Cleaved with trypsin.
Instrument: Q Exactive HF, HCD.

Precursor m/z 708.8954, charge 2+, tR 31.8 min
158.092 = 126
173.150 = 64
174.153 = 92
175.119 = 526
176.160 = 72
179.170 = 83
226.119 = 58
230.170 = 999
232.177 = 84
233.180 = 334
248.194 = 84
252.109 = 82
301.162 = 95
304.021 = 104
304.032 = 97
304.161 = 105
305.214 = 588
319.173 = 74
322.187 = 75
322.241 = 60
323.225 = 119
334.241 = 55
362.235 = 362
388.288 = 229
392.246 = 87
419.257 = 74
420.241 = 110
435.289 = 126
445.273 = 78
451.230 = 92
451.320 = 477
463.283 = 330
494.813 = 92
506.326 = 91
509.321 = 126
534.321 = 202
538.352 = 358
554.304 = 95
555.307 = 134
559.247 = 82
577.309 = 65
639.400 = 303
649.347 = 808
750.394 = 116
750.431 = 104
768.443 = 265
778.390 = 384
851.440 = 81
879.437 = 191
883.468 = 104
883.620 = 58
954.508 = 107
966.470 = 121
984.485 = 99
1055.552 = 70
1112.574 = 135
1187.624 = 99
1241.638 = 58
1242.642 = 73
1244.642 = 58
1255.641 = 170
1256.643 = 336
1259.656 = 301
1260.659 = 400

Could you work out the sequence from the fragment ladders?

The precursor appears at m/z 708.8954 with charge 2+; its neutral mass is 1415.776 Da.

The y ladder begins at 19.018 (water plus a proton) and is read from the C-terminus:
y1 451.320: +432.302 = K(+304.21)
y2 538.352: +87.032 = S
y3 639.400: +101.048 = T
y4 768.443: +129.043 = E
y5 883.468: +115.025 = D
y6 954.508: +71.040 = A
y7 1055.552: +101.044 = T
The last y ion falls 361.23 short of MH+, which corresponds to G with the terminal +304.21

b ions in order from the N-terminus, measured from a proton (1.007):
b1 362.235: +361.228 = G with the terminal +304.21
b2 463.283: +101.048 = T
b3 534.321: +71.038 = A
b4 649.347: +115.026 = D
b5 778.390: +129.043 = E
b6 879.437: +101.047 = T
b7 966.470: +87.033 = S
MH+ - H2O - last b ion: 432.30 = K(+304.21)

The match is [+304.2071]-GTADETSK[+304.2071] (calculated mass 1415.775 Da).

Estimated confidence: very strong
Peak annotations: 649.35 -> b4; 305.21 -> whole tag; 451.32 -> y1; 778.39 -> b5; 362.24 -> b1; 538.35 -> y2; 463.28 -> b2; 639.40 -> y3; 768.44 -> y4; 534.32 -> b3; 879.44 -> b6; 435.29 -> a2; 966.47 -> b7; 750.39 -> a5; 954.51 -> y6; 750.43 -> y4-H2O; 883.47 -> y5; 506.33 -> a3; 851.44 -> a6; 445.27 -> b2-H2O; 1055.55 -> y7; 334.24 -> a1